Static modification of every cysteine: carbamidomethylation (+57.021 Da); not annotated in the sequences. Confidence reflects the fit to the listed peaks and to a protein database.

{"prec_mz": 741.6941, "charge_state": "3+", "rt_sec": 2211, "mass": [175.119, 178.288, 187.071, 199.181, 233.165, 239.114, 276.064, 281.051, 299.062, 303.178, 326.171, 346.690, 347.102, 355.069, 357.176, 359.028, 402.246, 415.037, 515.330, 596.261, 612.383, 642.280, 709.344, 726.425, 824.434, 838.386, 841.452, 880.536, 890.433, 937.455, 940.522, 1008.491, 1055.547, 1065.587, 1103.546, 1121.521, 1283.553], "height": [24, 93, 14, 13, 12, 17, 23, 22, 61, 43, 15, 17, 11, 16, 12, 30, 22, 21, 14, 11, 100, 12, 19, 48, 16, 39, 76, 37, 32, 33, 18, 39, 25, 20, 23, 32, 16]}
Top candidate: LANCHIEVACDVDNPLVGAR 99%
Chemical formula: C92H151N29O31S2
Monoisotopic mass: 2222.0572 Da
Precursor mass error: +1.5 ppm
Intensity explained: 53%
Cleavages seen: 14 of 19
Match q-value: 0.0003
Species: Escherichia coli
What each peak is: 175.119 y1+, 276.064 internal CD, 303.178 y3+, 347.102 internal ACD, 402.246 y4+, 515.330 y5+, 596.261 b5+, 612.383 y6+, 642.280 b11++, 709.344 b6+, 726.425 y7+, 838.386 b7+, 841.452 y8+, 937.455 b8+, 940.522 y9+, 1008.491 b9+, 1055.547 y10+, 1283.553 b11+

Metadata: Origin (species): Escherichia coli. Anti-FLAG pulldown with TEV elution; sulfo-SDA crosslinking (50-1000 µM) with UV stimulation at 365 nm; LysC/trypsin digestion; Superdex peptide SEC fractionation; nanoLC on 50 cm EASY-Spray C18; Orbitrap Fusion Lumos DDA with HCD; xiSEARCH. Sample details: run type: fraction series; strain: K12; material: affinity pull-down eluate from cell lysate; genotype: SPA-tagged nusG; treatment: anti-FLAG pull-down, bait NusG; extract: sulfo-SDA crosslinked tryptic peptides, peptide size exclusion fraction; fraction: SEC fraction 08. Digest: trypsin. The peptides were measured on Orbitrap Fusion Lumos.